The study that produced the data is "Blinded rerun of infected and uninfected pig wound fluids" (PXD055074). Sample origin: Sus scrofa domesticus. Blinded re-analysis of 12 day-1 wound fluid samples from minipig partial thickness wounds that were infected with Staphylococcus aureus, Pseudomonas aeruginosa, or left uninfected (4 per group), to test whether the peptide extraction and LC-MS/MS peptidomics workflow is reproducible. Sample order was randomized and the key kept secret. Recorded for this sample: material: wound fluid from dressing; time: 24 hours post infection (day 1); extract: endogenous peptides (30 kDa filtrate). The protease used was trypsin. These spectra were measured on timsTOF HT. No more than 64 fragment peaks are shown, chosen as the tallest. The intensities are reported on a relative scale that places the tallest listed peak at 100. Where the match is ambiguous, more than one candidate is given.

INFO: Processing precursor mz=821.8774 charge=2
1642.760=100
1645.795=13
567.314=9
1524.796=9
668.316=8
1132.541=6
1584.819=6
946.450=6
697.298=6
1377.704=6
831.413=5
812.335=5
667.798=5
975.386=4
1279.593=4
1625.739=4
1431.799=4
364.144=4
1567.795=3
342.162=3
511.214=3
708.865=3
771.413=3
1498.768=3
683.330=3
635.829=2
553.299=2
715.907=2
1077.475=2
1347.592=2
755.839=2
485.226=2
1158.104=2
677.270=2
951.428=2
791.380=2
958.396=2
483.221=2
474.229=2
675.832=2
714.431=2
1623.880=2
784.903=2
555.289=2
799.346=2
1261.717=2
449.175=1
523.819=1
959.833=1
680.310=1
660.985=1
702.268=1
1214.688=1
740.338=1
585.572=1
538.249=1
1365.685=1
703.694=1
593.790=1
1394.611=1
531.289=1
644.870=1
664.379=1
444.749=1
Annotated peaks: 567.314 (y5), 1132.541 (y9), 946.450 (y8), 697.298 (b5), 831.413 (y7), 812.335 (b6), 975.386 (b7), 1279.593 (y10), 364.144 (b3), 342.162 (y3), 511.214 (b4), 755.839 (b12-NH3²⁺), 483.221 (a4), 1394.611 (y11)
Peptide matches:
- FTDFWDYTPKPEP, probability 99%
PTMs: none | Formula: C80H103N15O23 | Mass error: +3.1 ppm | Matched intensity: 21% | Organism: Sus scrofa | Precursor neutral mass: 1641.740 Da | Specificity: one end was not made by the enzyme